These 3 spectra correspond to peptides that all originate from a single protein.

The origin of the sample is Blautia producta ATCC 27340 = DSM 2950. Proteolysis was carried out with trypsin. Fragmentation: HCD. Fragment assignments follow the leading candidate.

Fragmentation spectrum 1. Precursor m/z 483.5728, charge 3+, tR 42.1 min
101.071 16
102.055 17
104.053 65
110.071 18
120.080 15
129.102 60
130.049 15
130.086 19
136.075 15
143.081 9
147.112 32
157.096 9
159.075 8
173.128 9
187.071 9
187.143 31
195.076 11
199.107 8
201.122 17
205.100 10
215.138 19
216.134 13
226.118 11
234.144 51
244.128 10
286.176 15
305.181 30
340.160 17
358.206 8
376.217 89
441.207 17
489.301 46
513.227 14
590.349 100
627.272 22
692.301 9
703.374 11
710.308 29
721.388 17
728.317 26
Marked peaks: y1 147.11; y2 234.14; y3 305.18; y4 376.22; y5 489.30; y6 590.35; y7 721.39; b3 340.16; b4 441.21; b6 627.27; b7 728.32; y1-H2O 129.10; y1-NH3 130.09; y2-H2O 216.13; y4-H2O 358.21; y7-H2O 703.37; b2-NH3 195.08; b7-H2O 710.31; int(AA) 143.08; int(TG) 159.08; int(GE) 187.07; int(TI-CO) 187.14; int(TI) 215.14; int(PQ) 226.12; int(TIA) 286.18; int(PQTGE) 513.23; imm Q 101.07; imm E 102.06; imm M 104.05
Sequences that fit:
1. NPQTGETMTIAASK - very likely

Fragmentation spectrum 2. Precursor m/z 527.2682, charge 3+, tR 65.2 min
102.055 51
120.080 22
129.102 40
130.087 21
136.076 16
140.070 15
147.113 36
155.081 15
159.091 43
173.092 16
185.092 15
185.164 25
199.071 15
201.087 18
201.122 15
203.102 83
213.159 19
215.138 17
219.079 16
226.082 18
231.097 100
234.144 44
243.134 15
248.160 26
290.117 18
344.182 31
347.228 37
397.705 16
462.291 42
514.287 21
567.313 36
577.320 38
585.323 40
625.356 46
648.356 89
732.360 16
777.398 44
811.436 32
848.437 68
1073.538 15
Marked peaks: y1 147.11; y2 234.14; y3 347.23; y5 577.32; y6 648.36; y7 777.40; y8 848.44; b2 231.10; b3 344.18; b5 514.29; b6 585.32; b7 732.36; y1-H2O 129.10; y1-NH3 130.09; b6-H2O 567.31; a2 203.10; int(AT-H2O) 155.08; int(AT) 173.09; int(LV-CO) 185.16; int(AE) 201.09; int(LS) 201.12; int(LV) 213.16; int(EL-CO) 215.14; int(AM[Oxidation]) 219.08; int(EL) 243.13; int(AAM[Oxidation]) 290.12; imm E 102.06
Sequences that fit:
1. TELVAAM[Oxidation]AEATELSK - near certain

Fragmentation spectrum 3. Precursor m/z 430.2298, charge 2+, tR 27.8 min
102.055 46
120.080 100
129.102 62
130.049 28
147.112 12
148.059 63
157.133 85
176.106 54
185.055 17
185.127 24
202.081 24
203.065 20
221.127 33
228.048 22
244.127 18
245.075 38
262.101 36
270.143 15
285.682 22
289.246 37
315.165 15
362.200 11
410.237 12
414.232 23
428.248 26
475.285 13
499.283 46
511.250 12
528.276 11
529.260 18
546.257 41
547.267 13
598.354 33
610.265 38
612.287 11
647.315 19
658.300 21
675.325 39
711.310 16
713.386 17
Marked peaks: y1 148.06; y2 262.10; y6 675.33; b2 185.13; b4 428.25; b5 499.28; b6 598.35; y1-H2O 130.05; y2-NH3 245.08; y6-NH3 658.30; b4-H2O 410.24; a2 157.13; int(KDA) 315.17; int(KDAV) 414.23; imm E 102.06
Sequences that fit:
1. ALKDAVNE - near certain

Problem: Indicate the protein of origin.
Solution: HU family DNA-binding protein (GXM18_22690, A0ABX6JHC0).

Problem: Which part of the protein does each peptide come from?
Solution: TELVAAMAEATELSK (4-18), NPQTGETMTIAASK (62-75), ALKDAVNE (84-91).

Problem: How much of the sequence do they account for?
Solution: 37 of the 91 residues, or 41%.